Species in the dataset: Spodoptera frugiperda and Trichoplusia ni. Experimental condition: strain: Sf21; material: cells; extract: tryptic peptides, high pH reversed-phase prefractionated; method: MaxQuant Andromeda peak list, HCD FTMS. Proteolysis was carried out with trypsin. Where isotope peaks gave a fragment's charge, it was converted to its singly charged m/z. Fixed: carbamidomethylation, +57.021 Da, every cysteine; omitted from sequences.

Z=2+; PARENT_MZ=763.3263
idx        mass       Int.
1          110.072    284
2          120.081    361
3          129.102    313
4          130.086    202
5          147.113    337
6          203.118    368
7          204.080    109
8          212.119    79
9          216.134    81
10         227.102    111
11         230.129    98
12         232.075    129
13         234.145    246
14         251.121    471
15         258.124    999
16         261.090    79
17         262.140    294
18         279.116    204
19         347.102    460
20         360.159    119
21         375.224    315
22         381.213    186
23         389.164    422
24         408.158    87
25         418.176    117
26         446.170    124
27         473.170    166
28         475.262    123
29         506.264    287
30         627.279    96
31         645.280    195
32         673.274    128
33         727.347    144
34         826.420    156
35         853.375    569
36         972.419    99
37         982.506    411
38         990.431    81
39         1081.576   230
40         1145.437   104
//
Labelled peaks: y7 853.375; a2 251.121; imm. F 120.081; y1 147.113; y1-H2O 129.102; imm. H 110.072; y2 234.145; b2 279.116; y1-NH3 130.086; a5 645.280; y3 381.213; internal-PEMD 473.170; b5 673.274; b9 1145.437; y8-H2O 972.419; y5 627.279; b3 408.158; y2-H2O 216.134; y8 990.431
First choice: FMEQHPEMDFSK (99%)
Modifications: none; Molecular formula: C67H96N16O21S2; Calculated mass: 1524.6377 Da; Error: +0.2 ppm; Explained intensity: 45%; Order not shown by the fragments: F1-M2, P6-E7, M8-D9